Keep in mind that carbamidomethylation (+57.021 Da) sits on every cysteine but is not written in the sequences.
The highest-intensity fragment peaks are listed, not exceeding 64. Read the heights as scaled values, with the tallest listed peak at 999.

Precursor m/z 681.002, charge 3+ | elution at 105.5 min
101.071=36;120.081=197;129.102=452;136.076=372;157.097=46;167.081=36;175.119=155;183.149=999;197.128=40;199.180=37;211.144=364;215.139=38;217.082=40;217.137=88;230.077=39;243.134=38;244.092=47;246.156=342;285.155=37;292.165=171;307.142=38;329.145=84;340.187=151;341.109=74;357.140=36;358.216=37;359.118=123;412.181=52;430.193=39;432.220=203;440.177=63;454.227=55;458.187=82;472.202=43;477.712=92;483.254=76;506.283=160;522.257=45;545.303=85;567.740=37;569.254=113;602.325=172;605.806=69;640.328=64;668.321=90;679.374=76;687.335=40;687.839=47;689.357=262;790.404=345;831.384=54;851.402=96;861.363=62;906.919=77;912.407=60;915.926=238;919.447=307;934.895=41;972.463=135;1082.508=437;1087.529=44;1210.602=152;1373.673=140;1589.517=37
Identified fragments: y1 +R 175.119; y2 +A 246.156; y4 +GE 432.220; y5 +I 545.303; y6 +G 602.325; y7 +S 689.357; y8 +T 790.404; y9 +E 919.447; y10 +Y 1082.508; y11 +K 1210.602; y11^2 605.806; y12 +Y 1373.673; y12^2 687.335; y15^2 +NDV 851.402; y16^2 +E 915.926; y17^2 +I 972.463; b2 +PI 211.144; b3 +E 340.187; b4 +N 454.227; b5 +D 569.254; b6 +V 668.321; b7 +Y 831.384; y16-H2O^2 906.919; a2 183.149; a6 640.328; internal-IE-CO 215.139; internal-ND 230.077; internal-IE 243.134; internal-EN 244.092; internal-YK 292.165; internal-NDV 329.145; internal-END-H2O 341.109; internal-END 359.118; internal-ENDV 458.187; internal-IEND 472.202; internal-KYET 522.257; immonium Y 136.076; y12^2 M+1 687.839
What it could be: {"PIENDVYKYETSGIGEAR": "confident"}
Chemical formula: C89H137N23O32
Monoisotopic mass: 2039.9800 Da
Share of listed intensity explained: 76%
Cleavages seen: 16 of 17
Measured neutral mass: 2039.984 Da
Termini: one end was not made by the enzyme

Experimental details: In terms of species, the sample is from Homo sapiens. Experimental condition: material: brain; extract: sarkosyl-insoluble fraction; clinical group: Parkinson's disease; method: label-free LC-MS/MS, Q Exactive Plus. The sample was digested using trypsin. Fragmentation | HCD.